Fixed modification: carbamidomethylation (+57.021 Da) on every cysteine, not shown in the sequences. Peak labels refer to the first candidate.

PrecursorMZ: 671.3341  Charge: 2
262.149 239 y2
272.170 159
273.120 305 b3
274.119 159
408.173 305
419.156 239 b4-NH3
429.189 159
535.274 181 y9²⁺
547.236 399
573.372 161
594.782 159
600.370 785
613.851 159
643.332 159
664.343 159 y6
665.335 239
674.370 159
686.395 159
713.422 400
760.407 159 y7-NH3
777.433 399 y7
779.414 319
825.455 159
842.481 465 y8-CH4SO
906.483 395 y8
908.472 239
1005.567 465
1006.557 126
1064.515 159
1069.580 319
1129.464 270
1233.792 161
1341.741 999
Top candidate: TGNYELAM[Oxidation]ALSR, probability 90%
Mods: oxidation on M8
Theoretical neutral mass: 1340.6395 Da
Error: +10.6 ppm
Backbone bonds with an ion: 5 of 11
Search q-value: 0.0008
Residues whose order the peaks leave open: T1-N3, A7-L10, S11-R12

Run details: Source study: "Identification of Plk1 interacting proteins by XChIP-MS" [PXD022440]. Organism(s): Xenopus laevis. Sample conditions: material: chromatin immunoprecipitate from sperm nuclei replicated in egg extract; extract: formaldehyde cross-linked chromatin immunoprecipitation, in-gel tryptic digest. Proteolysis: trypsin. Which instrument? TripleTOF 4600.